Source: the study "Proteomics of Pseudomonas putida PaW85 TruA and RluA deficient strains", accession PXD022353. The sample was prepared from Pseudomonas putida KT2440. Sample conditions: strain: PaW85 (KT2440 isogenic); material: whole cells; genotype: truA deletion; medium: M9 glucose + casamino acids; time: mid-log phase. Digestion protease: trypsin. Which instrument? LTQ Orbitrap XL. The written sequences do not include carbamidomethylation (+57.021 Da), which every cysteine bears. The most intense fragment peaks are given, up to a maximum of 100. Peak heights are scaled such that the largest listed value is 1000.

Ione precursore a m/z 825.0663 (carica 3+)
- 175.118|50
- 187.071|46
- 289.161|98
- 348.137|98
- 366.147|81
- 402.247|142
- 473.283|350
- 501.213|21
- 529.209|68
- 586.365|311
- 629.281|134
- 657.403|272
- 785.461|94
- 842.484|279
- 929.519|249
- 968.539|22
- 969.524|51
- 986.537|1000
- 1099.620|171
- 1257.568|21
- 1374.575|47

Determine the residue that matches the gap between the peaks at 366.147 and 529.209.
A gap of 163.062 fits tyrosine (Y), residue mass 163.063.

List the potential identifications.
MSFYMQSLGEEAIGSGQALALNR
Match probability: 99%

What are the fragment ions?
175.118 is y1 +R; 289.161 is y2 +N; 402.247 is y3 +L; 473.283 is y4 +A; 586.365 is y5 +L; 657.403 is y6 +A; 785.461 is y7 +Q; 842.484 is y8 +G; 929.519 is y9 +S; 986.537 is y10 +G; 1099.620 is y11 +I; 366.147 is b3 +MSF; 529.209 is b4 +Y; 1374.575 is b12; 348.137 is b3-18; 501.213 is a4; 187.071 is GE internal

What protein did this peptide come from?
2-oxoisovalerate dehydrogenase subunit alpha (bkdA1, P09060), residues 103 to 125 (not unique: other genes encoding it, 9).

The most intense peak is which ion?
m/z 986.537: y10, the last 10 residues (GSGQALALNR), charge 1+.

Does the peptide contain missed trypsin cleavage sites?
Zero.